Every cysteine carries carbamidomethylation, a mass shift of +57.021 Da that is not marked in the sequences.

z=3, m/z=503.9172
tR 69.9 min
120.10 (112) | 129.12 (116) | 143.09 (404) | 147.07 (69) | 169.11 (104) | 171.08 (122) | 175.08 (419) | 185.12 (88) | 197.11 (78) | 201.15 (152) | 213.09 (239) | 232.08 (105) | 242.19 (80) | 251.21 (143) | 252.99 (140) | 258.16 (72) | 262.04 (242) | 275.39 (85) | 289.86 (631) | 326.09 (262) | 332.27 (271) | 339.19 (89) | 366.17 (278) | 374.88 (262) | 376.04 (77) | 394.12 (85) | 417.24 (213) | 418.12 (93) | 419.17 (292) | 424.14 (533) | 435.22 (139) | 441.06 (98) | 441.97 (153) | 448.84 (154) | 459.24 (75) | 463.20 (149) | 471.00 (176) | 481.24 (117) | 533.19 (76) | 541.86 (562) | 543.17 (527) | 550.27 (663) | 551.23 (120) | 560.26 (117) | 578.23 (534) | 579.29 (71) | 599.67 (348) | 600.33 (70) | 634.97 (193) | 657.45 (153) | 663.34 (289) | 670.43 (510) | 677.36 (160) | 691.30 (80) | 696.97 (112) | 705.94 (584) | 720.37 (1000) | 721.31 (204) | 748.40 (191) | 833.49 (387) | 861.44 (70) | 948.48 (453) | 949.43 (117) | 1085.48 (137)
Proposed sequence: VPDLHDIGLMEDR (50%) or VPDIHDIGLMEDR (50%)
These differ only by I and L, which have the same mass.
Peaks accounted for for the leading candidate:
169.11  a2
175.08  y1
197.11  b2
332.27  y5++
339.19  b6++
417.24  y7++
419.17  y3
424.14  b8++
481.24  b9++
533.19  y4-NH3
543.17  y9++
550.27  y4
551.23  y4 isotope
599.67  y10++
657.45  y11++
663.34  y5
677.36  b6
696.97  y12-H2O++
705.94  y12++
720.37  y6
721.31  y6 isotope
833.49  y7
948.48  y8
949.43  y8 isotope
1085.48  y9

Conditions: Species in the dataset: Rhizobium sp. Leaf68 and Sphingomonas sp. Leaf257. The digesting enzyme was trypsin. The instrument in this experiment was Orbitrap Fusion; ions were fragmented by HCD. MS2 resolution: low (0.5 m/z tolerance).